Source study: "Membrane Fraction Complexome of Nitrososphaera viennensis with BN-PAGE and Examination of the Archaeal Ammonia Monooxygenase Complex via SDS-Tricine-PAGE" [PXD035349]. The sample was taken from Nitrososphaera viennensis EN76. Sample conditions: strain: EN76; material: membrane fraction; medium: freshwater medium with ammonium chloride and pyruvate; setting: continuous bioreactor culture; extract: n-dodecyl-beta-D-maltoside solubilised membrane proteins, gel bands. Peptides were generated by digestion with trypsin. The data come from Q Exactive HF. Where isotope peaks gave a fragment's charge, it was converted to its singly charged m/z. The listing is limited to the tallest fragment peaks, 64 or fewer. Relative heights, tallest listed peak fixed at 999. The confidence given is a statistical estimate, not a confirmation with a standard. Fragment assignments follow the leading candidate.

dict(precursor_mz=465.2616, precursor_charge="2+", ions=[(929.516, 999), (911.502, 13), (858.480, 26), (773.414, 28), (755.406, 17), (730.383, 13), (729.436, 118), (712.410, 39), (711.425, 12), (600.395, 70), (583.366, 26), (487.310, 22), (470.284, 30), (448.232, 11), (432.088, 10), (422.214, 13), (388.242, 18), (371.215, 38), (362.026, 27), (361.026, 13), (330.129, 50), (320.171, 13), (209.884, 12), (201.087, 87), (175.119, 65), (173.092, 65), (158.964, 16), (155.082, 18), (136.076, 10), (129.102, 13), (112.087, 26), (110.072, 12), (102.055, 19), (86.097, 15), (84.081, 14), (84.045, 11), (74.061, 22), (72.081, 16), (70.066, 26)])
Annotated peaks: y1 at 175.119, y3 at 388.242, y4 at 487.310, y5 at 600.395, y6 at 729.436, y7 at 858.480, b2 at 201.087, b3 at 330.129, b7 at 755.406, y3-NH3 at 371.215, y4-NH3 at 470.284, y5-NH3 at 583.366, y6-H2O at 711.425, y6-NH3 at 712.410, a2 at 173.092, p at 929.516, Imm-V at 72.081, Imm-E-H2O at 84.045, Imm-L/I at 86.097, Imm-E at 102.055, Imm-R-NH3 at 112.087
Rank 1: AEELVGRR, 99%
Modified residues: none
Chemical formula: C38H68N14O13
Calculated mass: 928.5090 Da
Share of listed intensity explained: 86%
Bonds covered: 6 of 7
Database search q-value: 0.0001
From protein: Archaeal A1A0-type ATP synthase, subunit C (atpC, A0A060HTY0)
Location: 128-135